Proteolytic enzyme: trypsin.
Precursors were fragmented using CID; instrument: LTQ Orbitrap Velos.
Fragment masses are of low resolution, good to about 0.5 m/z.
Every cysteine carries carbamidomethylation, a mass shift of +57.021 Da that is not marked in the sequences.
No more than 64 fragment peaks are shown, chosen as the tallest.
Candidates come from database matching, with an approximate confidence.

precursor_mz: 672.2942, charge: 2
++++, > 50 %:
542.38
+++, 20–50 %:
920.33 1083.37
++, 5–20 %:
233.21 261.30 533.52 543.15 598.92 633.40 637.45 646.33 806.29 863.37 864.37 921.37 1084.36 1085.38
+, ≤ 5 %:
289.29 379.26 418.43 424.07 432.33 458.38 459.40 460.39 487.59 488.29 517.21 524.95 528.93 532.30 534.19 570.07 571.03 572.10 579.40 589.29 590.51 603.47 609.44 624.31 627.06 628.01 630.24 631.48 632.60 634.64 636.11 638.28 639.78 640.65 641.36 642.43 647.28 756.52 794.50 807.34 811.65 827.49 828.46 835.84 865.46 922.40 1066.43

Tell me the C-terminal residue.
Arginine, R.

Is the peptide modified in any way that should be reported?
None to report.

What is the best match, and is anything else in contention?
FIYGGCGGNENR [very strong, 99%]

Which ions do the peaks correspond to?
- y2, 289.29
- y4, 532.30
- y5, 589.29
- y6, 646.33
- y7, 806.29
- y8, 863.37
- y9, 920.33
- y10, 1083.37
- y10²⁺, 542.38
- b2, 261.30
- y10-NH3, 1066.43
- a2, 233.21
- y6 iso1, 647.28
- y7 iso1, 807.34
- y8 iso1, 864.37
- y9 iso1, 921.37
- y10 iso1, 1084.36

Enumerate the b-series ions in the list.
b2.

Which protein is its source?
Immune induced molecule 33, isoform A (IM33, Q9VQT8), residues 58 to 69.

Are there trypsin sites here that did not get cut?
No.